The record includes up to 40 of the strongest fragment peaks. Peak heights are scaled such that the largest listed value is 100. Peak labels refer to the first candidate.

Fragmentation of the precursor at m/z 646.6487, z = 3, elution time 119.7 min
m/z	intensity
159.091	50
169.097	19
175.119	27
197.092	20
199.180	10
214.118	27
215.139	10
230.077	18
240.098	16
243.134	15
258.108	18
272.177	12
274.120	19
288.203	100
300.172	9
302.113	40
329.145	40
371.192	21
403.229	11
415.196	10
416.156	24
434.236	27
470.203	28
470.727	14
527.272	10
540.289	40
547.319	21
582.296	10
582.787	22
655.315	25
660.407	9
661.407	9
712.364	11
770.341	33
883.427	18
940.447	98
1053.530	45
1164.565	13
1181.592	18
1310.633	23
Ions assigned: {"imm W": 159.091, "y_1": 175.119, "b_2-NH3": 197.092, "b_2": 214.118, "int. LE-CO": 215.139, "int. ND": 230.077, "int. EQ-H2O": 240.098, "int. LE": 243.134, "int. EQ": 258.108, "int. WL-CO": 272.177, "int. DW-CO": 274.120, "y_2": 288.203, "int. WL": 300.172, "int. DW": 302.113, "b_3": 329.145, "int. LEQ": 371.192, "y_3": 403.229, "int. DWL": 415.196, "int. NDW": 416.156, "y_8²⁺": 470.727, "y_9²⁺": 527.272, "y_4": 540.289, "y_10-H2O²⁺": 582.296, "y_10-NH3²⁺": 582.787, "y_5": 655.315, "y_12²⁺": 712.364, "y_6": 770.341, "y_7": 883.427, "y_8": 940.447, "y_9": 1053.530, "y_10-NH3": 1164.565, "y_10": 1181.592, "y_11": 1310.633}
Plausible peptides:
* VNDWLEQLGLDDHDLR (high)
Modified residues: none | Elemental formula: C84H128N24O29 | Calculated monoisotopic mass: 1936.9279 Da | Intensity explained: 88% | Organism: Ruegeria pomeroyi

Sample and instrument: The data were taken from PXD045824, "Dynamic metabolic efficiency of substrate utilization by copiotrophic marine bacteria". Species in the dataset: Alteromonas macleodii and Ruegeria pomeroyi DSS-3. Experimental condition: strain: DSS-3; material: cells; medium: acetate. For digestion, trypsin was used. Acquisition was done on Orbitrap Fusion.